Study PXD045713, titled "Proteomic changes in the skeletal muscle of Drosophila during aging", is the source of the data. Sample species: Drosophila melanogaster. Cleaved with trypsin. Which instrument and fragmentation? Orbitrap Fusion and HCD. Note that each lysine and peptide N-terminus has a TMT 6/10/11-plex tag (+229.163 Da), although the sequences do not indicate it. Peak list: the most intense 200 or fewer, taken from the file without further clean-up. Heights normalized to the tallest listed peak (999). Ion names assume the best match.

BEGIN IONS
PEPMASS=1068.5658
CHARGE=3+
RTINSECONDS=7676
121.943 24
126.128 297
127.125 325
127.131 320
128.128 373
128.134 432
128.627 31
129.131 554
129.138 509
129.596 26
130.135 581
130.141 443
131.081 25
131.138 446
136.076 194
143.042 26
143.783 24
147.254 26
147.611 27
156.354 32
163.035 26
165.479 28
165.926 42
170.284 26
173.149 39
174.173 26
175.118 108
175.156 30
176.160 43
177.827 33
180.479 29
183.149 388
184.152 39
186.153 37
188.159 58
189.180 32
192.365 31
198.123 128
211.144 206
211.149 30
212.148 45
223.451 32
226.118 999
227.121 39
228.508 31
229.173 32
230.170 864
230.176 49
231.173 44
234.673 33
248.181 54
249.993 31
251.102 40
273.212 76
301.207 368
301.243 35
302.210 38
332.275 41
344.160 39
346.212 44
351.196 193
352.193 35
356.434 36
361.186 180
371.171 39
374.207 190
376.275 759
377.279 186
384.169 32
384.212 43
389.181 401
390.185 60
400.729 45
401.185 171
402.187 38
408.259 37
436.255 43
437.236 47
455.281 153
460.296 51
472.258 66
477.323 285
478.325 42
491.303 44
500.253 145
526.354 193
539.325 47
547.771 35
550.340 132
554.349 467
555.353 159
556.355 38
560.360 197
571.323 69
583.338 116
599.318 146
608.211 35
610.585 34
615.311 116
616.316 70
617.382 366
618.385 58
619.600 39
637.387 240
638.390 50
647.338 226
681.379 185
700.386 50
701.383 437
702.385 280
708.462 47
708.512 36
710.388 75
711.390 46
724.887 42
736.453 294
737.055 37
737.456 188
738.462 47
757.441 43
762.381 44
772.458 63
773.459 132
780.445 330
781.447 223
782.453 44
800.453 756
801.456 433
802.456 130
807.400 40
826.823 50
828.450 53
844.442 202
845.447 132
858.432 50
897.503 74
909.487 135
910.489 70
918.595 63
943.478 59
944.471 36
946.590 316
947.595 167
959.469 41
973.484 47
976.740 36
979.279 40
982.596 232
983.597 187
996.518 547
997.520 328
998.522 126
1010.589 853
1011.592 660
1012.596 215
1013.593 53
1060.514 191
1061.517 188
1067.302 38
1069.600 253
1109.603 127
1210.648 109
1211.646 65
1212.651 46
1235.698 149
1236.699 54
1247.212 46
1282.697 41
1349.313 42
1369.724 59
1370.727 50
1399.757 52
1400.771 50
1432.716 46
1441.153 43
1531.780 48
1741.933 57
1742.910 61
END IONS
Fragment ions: 376.275 = y1 +K, 477.323 = y2 +T, 681.379 = y4 +GM[Oxidation], 844.442 = y5 +Y, 973.484 = y6 +E, 1060.514 = y7 +S, 1432.716 = y11, 301.207 = b1 +A, 455.281 = b3 +PG, 554.349 = b4 +V, 701.383 = b5 +M[Oxidation], 800.453 = b6 +V, 897.503 = b7 +P, 1010.589 = b8 +I, 1235.698 = b10 +PQ, 460.296 = y2-NH3, 560.360 = y3-CH4SO, 617.382 = y4-CH4SO, 780.445 = y5-CH4SO, 909.487 = y6-CH4SO, 996.518 = y7-CH4SO, 1109.603 = y8-CH4SO, 1210.648 = y9-CH4SO, 1531.780 = y12-CH4SO, 637.387 = b5-CH4SO, 736.453 = b6-CH4SO, 946.590 = b8-CH4SO, 273.212 = a1, 526.354 = a4, 772.458 = a6, 982.596 = a8, 374.207 = internal YPL, 389.181 = internal PQY, 401.185 = internal PGVM[Oxidation], 436.255 = internal PIPQ, 500.253 = internal PGVM[Oxidation]V, 599.318 = internal PIPQY, 762.381 = internal PQYPLY, 136.076 = imm Y, 230.170 = cleaved tag, 126.128 = reporter, 127.125 = reporter, 127.131 = reporter, 128.128 = reporter, 128.134 = reporter, 129.131 = reporter, 129.138 = reporter, 130.135 = reporter, 130.141 = reporter, 131.138 = reporter, 231.173 = cleaved tag M+1, 302.210 = b1 M+1, 377.279 = y1 M+1, 390.185 = internal PQY M+1, 402.187 = internal PGVM[Oxidation] M+1, 478.325 = y2 M+1, 555.353 = b4 M+1, 556.355 = b4 M+2, 618.385 = y4-CH4SO M+1, 638.390 = b5-CH4SO M+1, 702.385 = b5 M+1, 737.456 = b6-CH4SO M+1, 738.462 = b6-CH4SO M+2, 781.447 = y5-CH4SO M+1, 782.453 = y5-CH4SO M+2, 801.456 = b6 M+1, 802.456 = b6 M+2, 845.447 = y5 M+1, 910.489 = y6-CH4SO M+1, 947.595 = b8-CH4SO M+1, 983.597 = a8 M+1, 997.520 = y7-CH4SO M+1, 998.522 = y7-CH4SO M+2, 1011.592 = b8 M+1, 1012.596 = b8 M+2, 1013.593 = b8 M+3, 1061.517 = y7 M+1, 1211.646 = y9-CH4SO M+1, 1212.651 = y9-CH4SO M+2, 1236.699 = b10 M+1
Rank 1: APGVM[Oxidation]VPIPQYPLYSATISEYGM[Oxidation]TK, 0.99
Mods: oxidation on M5 and oxidation on M23 | Formula: C141[13C]8H233N29[15N]2O42S2 | Precursor mass error: +1.7 ppm | Bond coverage: 15 of 24 | Measured neutral mass: 3202.676 Da | Order not shown by the fragments: P2-G3, P9-Q10, Y11-Y14, S15-I18, G22-M23